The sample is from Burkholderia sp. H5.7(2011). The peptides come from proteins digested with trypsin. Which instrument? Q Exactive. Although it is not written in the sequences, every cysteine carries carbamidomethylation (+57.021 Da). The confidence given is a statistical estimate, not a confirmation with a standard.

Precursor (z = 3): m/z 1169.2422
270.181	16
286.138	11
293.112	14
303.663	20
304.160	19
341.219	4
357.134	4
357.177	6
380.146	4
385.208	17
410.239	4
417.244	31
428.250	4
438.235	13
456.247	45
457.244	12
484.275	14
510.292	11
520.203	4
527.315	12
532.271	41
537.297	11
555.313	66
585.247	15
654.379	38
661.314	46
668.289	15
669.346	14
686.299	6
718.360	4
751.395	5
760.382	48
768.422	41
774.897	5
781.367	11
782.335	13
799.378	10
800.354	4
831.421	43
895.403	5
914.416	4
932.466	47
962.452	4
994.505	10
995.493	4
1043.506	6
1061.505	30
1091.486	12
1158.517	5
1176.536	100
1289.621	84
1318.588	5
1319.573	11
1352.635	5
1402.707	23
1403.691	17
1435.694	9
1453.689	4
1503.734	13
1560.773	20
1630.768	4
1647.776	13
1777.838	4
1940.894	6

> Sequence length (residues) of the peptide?
32 residues.

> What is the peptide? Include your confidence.
1. VAVADVVNPETQETLYESGTLLDETAVEDIER, probability 0.99

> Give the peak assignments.
270.181	b3
286.138	int(VAD)
293.112	int(YE)
304.160	y2
341.219	b4
357.177	int(AVAD)
380.146	int(YES)
385.208	int(VADV)
410.239	int(VVNP)
417.244	y3
428.250	a5
438.235	b5-H2O
456.247	b5
527.315	a6
532.271	y4
537.297	b6-H2O
555.313	b6
585.247	int(PETQE)
654.379	b7
661.314	y5
686.299	int(PETQET)
751.395	b8-NH3
760.382	y6
768.422	b8
831.421	y7
932.466	y8
994.505	b10
1043.506	y9-H2O
1061.505	y9
1158.517	y10-H2O
1176.536	y10
1289.621	y11
1402.707	y12
1435.694	b14-H2O
1503.734	y13
1560.773	y14
1630.768	y15-NH3

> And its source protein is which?
DNA-directed RNA polymerase subunit beta' (rpoC, A0A1B4LE25, Burkholderia ubonensis), residues 848 to 879.